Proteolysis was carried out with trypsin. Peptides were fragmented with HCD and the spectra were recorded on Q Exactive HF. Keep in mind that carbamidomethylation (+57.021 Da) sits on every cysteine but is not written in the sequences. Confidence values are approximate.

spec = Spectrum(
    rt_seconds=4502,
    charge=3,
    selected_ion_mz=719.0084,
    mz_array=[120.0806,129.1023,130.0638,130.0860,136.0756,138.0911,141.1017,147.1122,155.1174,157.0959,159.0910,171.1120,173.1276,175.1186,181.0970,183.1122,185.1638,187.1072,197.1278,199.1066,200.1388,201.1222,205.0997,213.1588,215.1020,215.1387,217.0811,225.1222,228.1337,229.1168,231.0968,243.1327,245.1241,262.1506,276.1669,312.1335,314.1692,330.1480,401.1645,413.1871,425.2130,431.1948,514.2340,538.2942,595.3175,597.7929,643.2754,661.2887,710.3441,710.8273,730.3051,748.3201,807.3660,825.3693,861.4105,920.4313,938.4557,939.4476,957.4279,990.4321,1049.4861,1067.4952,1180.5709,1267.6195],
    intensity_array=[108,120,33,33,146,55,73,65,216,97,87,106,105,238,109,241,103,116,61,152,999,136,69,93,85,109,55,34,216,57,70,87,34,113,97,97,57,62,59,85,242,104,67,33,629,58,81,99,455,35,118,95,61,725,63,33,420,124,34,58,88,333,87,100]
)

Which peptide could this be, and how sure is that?
NLPTMTTESLEIDDGLYSR
Probability correct: 0.99
Not ruled out: none

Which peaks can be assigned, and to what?
175.12 [y1 +R]; 262.15 [y2 +S]; 425.21 [y3 +Y]; 538.29 [y4 +L]; 595.32 [y5 +G]; 710.34 [y6 +D]; 825.37 [y7 +D]; 413.19 [y7^2]; 938.46 [y8 +I]; 1067.50 [y9 +E]; 1180.57 [y10 +L]; 1267.62 [y11 +S]; 228.13 [b2 +NL]; 245.12 [y2-17]; 807.37 [y7-18]; 1049.49 [y9-18]; 957.43 [b9-18]; 200.14 [a2]; 171.11 [int GL]; 173.13 [int SL-28]; 181.10 [int PT-18]; 183.11 [int SL-18]; 199.11 [int PT]; 201.12 [int SL]; 215.14 [int LE-28]; 217.08 [int ES]; 225.12 [int LE-18]; 229.12 [int ID]; 231.10 [int TE]; 243.13 [int LE]; 330.15 [int PTM]; 401.16 [int IDDG]; 431.19 [int PTMT]; 136.08 [immonium Y]

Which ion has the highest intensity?
m/z 200.1388 is a2: the first 2 residues (NL), charge 1+, minus CO.

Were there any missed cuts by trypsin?
None were missed.